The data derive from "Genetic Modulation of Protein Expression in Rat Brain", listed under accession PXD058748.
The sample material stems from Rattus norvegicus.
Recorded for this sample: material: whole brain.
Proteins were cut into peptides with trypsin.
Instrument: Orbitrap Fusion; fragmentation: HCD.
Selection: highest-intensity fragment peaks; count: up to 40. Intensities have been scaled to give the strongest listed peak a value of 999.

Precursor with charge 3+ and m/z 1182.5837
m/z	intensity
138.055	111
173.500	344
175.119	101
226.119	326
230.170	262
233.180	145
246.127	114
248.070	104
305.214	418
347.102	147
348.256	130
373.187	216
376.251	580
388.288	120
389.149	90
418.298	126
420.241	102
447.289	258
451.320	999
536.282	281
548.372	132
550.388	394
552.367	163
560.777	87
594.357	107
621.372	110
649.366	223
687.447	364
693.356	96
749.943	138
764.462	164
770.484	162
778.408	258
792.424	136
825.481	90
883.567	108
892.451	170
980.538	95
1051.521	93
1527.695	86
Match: (+304.21)-AC(+57.02)IENGTSC(+57.02)IDIC(+57.02)GEPQFLELM(+15.99)HVK(+304.21)
Chance of being right: 90%
Other contenders: n/a
Theoretical neutral mass: 3544.7320 Da
Mass error: -0.8 ppm
Bond coverage: 8 of 24
Organism: Rattus norvegicus
Observed mass: 3544.729 Da
Order taken from the database: G6-M22
Annotation: y1 at 451.320 | y2 at 550.388 | y3 at 687.447 | b1 at 376.251 | b2 at 536.282 | b3 at 649.366 | b4 at 778.408 | b5 at 892.451 | y4-64 at 770.484 | y5-64 at 883.567 | a1 at 348.256 | a3 at 621.372 | int PQ at 226.119 | int SC(+57.02) at 248.070 | int C(+57.02)GE at 347.102 | int PQF at 373.187 | int C(+57.02)ID at 389.149 | whole tag at 305.214